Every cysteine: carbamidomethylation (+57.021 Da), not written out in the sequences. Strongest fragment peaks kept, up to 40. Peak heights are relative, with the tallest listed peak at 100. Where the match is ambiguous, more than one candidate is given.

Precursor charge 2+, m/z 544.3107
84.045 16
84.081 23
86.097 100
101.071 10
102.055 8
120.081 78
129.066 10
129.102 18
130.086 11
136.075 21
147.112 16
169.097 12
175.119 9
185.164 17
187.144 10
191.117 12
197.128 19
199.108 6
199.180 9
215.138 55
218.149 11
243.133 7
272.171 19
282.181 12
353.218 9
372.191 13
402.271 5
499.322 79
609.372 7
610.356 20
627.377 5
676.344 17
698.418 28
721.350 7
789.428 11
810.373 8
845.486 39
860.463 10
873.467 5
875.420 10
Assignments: y1 +K at 147.112, y2 +A at 218.149, y4 +AL at 402.271, y5 +P at 499.322, y6 +Q at 627.377, y7 +A at 698.418, y8 +F at 845.486, b2 +EI at 243.133, y1-H2O at 129.102, y1-NH3 at 130.086, y6-NH3 at 610.356, b3-H2O at 372.191, a1 at 102.055, a2 at 215.138, internal-PA at 169.097, internal-PAL at 282.181, internal-PALA at 353.218, imm(E-H2O) at 84.045, imm(K-NH3) at 84.081, imm(L/I) at 86.097, imm(Q) at 101.071, imm(F) at 120.081
Candidates, best first:
* EIFAQPALAK | 0.99
Calculated monoisotopic mass: 1086.6073 Da
Cleavages seen: 7 of 9
Protein: Choline dehydrogenase (A0A5K4F0H9)
Protein positions: 491-500
Order not shown by the fragments: E1-I2, A7-L8

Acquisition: The origin of the sample is Schistosoma mansoni. Sample details: material: esophageal fragment of adult worm; time: adult, 45 days after mouse infection. Enzyme used for proteolysis: trypsin. Instrument = Q Exactive HF.